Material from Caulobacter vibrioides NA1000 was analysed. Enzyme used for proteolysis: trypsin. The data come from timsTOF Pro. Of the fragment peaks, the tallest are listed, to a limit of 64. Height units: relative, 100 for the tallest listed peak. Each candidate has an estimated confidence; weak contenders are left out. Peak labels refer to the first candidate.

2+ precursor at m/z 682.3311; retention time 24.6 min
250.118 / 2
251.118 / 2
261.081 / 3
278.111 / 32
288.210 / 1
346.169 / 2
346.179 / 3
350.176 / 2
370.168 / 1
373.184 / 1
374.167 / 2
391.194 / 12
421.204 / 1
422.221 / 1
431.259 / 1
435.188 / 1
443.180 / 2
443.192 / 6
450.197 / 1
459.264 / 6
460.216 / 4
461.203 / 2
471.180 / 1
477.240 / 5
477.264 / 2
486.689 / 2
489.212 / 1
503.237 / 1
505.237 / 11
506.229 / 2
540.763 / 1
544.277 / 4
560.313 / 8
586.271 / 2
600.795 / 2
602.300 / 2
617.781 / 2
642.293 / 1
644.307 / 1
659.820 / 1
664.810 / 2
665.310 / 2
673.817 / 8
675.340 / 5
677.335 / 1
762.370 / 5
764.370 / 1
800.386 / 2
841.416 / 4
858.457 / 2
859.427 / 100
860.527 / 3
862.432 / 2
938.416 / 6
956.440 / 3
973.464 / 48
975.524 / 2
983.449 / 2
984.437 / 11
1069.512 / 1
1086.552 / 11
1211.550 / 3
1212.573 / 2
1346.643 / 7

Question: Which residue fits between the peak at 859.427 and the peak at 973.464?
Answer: Observed 114.037, residue mass 114.043, matched to asparagine (N).

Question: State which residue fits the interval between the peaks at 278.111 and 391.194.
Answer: The observed gap, 113.083, agrees with the residue mass of leucine or isoleucine (L/I), 113.084.

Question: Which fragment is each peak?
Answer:
250.118 → a2
261.081 → b2-17
278.111 → b2
373.184 → b3-18
374.167 → b3-17
391.194 → b3
421.204 → y8-18^2+
459.264 → y4
477.240 → a4
505.237 → b4
560.313 → y5
600.795 → y11^2+
602.300 → b5
673.817 → precursor-17^2+
675.340 → y6
762.370 → y7
841.416 → y8-18
859.427 → y8
956.440 → y9-17
973.464 → y9
1069.512 → y10-17
1086.552 → y10

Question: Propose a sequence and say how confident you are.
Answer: YNINPSN[Deamidated]TGNLR
How sure: high

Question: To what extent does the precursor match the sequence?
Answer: Calc. m/z 682.3337, error -3.8 ppm.

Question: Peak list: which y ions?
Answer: y4, y5, y6, y7, y8, y9, y10 and y11.